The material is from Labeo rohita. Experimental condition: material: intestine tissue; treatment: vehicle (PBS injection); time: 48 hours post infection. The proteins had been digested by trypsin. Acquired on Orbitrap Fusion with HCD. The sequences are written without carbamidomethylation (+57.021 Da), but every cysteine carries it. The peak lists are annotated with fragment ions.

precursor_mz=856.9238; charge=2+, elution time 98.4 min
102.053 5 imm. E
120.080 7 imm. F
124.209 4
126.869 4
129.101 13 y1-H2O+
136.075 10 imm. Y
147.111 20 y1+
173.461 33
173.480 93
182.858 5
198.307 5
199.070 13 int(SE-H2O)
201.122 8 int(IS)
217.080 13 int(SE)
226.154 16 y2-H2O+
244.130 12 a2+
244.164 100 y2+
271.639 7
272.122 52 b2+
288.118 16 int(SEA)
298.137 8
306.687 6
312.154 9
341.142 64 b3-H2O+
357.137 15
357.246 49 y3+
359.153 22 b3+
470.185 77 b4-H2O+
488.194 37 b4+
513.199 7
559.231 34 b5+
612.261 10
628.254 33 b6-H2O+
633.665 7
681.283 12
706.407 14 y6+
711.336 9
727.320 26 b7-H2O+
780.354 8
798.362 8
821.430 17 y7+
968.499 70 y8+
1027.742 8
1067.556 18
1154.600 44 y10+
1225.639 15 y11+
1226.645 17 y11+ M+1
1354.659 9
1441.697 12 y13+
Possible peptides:
  [+43.0058]-DISEASVFDSYVLPK (confidence 90%)
Modifications: carbamylation on the N-terminus
Mass error: +1.5 ppm
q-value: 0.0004
Neutral mass: 1711.833 Da
Residues the ladder does not order: D1-I2, S6-V7, S10-V12